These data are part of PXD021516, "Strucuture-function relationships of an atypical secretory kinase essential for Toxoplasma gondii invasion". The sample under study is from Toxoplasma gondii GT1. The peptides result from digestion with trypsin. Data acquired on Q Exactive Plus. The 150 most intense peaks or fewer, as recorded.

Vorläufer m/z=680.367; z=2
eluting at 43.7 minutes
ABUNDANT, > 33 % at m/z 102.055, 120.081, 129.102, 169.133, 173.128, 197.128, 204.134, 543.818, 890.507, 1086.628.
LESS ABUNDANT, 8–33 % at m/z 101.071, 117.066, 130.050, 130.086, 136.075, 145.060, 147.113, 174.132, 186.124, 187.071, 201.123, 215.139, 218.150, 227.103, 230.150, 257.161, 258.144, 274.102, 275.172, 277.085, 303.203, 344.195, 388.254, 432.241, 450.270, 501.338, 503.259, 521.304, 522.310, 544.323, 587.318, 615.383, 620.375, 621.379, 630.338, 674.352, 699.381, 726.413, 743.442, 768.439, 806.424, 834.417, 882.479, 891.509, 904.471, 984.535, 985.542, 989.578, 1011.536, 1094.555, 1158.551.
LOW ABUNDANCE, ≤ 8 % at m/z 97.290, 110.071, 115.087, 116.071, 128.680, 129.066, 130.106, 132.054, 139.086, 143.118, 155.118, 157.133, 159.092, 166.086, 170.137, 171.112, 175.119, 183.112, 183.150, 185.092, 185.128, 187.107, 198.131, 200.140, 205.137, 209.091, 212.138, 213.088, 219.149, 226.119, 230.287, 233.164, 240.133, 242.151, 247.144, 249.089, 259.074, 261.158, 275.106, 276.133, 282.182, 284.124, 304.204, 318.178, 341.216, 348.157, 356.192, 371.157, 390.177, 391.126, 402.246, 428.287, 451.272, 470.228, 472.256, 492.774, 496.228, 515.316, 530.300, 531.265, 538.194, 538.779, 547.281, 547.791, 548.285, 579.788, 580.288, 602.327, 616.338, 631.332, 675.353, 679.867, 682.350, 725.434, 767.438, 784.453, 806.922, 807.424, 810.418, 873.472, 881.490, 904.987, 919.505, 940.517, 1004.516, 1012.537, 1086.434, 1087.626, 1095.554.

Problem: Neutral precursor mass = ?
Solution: M = (m/z − 1.00728) × 2 = 1358.719 Da.

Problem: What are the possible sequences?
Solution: SGEPVFQNLLQK (prob. 0.99)

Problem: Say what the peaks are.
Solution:
immonium Q: 101.071
immonium E: 102.055
a(2): 117.066
immonium F: 120.081
y(1)-H2O: 129.102
y(1)-NH3: 130.086
y(1)-H2O iso1: 130.106
b(2): 145.060
y(1): 147.113
y(2)-H2O: 257.161
y(2)-NH3: 258.144
b(3): 274.102
b(3) iso1: 275.106
y(2): 275.172
int(GEP): 284.124
int(NLL): 341.216
int(PVF): 344.195
int(QNL): 356.192
b(4): 371.157
y(3): 388.254
int(FQN): 390.177
b(5): 470.228
int(PVFQ): 472.256
y(4): 501.338
int(FQNL): 503.259
y(9)++: 543.818
y(9)++ iso1: 544.323
y(5): 615.383
int(PVFQNL): 699.381
y(6)-NH3: 726.413
y(6): 743.442
y(7)-NH3: 873.472
y(7): 890.507
y(7) iso1: 891.509
y(8): 989.578
y(9): 1086.628
y(9) iso1: 1087.626

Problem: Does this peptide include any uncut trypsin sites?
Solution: Zero missed sites.

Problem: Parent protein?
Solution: Peptidase M16 inactive domain-containing protein (TGGT1_227948, S7W5W7), residues 678 to 689.

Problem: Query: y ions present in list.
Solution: y1, y2, y3, y4, y5, y6, y7, y8 and y9.

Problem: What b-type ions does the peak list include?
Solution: b2, b3, b4 and b5.